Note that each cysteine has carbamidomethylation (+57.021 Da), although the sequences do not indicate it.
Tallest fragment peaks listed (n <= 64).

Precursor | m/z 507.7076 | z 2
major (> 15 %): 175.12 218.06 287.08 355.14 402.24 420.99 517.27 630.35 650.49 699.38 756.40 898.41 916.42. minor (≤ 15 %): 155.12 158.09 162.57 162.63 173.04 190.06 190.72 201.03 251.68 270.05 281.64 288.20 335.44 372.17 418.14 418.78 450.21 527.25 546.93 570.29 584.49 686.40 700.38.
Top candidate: CGS(ph)LDNIR - secure
Modifications: phosphorylation on S3; Chemical formula: C36H64N13O17PS; Monoisotopic mass: 1013.4001 Da; Share of listed intensity explained: 55%; Cleavages seen: 6 of 7; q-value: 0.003
Labelled peaks: [(158.09, "y1-NH3"), (175.12, "y1"), (190.06, "a2"), (218.06, "b2"), (287.08, "b3-H3PO4"), (288.20, "y2"), (402.24, "y3"), (517.27, "y4"), (630.35, "y5"), (699.38, "y6-H3PO4"), (756.40, "y7-H3PO4")]

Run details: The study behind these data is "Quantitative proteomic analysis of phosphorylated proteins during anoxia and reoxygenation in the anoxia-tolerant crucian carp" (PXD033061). Species of origin: Carassius carassius. Conditions of this sample: material: brain; extract: phosphopeptides (TiO2 enrichment). Digested with trypsin. What were the spectra measured on? Q Exactive.